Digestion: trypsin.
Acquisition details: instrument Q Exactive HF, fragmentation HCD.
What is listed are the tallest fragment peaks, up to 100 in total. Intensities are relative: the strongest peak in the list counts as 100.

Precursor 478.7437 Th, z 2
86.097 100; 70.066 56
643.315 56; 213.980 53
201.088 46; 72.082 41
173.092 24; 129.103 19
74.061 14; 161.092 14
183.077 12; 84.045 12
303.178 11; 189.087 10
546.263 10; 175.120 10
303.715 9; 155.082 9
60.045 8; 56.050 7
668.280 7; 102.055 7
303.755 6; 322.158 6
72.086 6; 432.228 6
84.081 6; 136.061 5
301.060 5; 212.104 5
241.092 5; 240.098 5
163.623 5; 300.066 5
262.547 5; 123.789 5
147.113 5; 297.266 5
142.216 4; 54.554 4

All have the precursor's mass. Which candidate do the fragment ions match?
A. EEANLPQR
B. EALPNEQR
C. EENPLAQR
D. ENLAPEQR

The answer is B.

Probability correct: 0.99
Fragment ions: y1 175.120; y2 303.178; y3 432.228; y4 546.263; y5 643.315; y5^2+ 322.158; b2 201.088; b2-H2O 183.077; a1 102.055; a2 173.092; internal PN 212.104; Imm-P 70.066; Imm-E-H2O 84.045; Imm-L/I 86.097